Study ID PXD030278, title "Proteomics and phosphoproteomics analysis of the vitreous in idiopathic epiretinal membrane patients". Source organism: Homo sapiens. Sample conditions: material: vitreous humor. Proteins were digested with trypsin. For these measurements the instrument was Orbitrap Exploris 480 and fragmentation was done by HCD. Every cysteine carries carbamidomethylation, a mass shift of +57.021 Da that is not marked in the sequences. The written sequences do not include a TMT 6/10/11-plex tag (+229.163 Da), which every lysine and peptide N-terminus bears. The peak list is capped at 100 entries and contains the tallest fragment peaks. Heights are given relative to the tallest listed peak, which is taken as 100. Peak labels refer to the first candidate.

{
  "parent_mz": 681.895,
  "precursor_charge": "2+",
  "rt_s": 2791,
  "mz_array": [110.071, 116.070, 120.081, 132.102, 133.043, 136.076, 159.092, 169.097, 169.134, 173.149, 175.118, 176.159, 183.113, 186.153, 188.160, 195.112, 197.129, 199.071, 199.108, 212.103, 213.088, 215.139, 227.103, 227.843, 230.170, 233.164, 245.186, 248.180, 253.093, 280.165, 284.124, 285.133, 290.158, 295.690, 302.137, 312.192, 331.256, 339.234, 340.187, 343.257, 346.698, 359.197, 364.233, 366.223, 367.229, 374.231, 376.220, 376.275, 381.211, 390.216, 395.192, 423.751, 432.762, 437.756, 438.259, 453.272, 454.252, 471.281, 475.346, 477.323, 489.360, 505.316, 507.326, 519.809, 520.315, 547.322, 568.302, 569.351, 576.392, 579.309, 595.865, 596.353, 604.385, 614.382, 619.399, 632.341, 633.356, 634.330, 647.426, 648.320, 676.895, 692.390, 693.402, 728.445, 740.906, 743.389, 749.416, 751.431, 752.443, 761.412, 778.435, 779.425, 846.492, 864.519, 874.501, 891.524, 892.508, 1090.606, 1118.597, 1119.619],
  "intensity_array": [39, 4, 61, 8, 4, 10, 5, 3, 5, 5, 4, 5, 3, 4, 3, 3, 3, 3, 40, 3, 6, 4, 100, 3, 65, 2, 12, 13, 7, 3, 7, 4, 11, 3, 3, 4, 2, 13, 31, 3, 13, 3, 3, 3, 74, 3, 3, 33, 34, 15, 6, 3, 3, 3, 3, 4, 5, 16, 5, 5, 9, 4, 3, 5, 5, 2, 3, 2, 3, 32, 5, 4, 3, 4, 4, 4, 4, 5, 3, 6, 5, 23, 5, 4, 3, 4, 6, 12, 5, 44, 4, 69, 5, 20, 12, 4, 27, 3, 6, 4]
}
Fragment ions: 132.102 is y1 +L, 245.186 is y2 +L, 374.231 is y3 +E, 471.281 is y4 +P, 367.229 is b1 +H, 579.309 is b3 +PD, 692.390 is b4 +L, 779.425 is b5 +S, 390.216 is b5(2+), 892.508 is b6 +I, 1118.597 is b8 +PE, 453.272 is y4-H2O, 761.412 is b5-H2O, 381.211 is b5-H2O(2+), 874.501 is b6-H2O, 437.756 is b6-H2O(2+), 339.234 is a1, 751.431 is a5, 864.519 is a6, 1090.606 is a8, 340.187 is int IPE, 110.071 is imm. H, 230.170 is whole tag, 438.259 is b6-H2O(2+) 13C
Likeliest peptide: HPDLSIPELL
How sure: confident, 99%
Modifications: only the fixed ones; Share of listed intensity explained: 51%; Cleavages seen: 8 of 9; Residues whose order the peaks leave open: P2-D3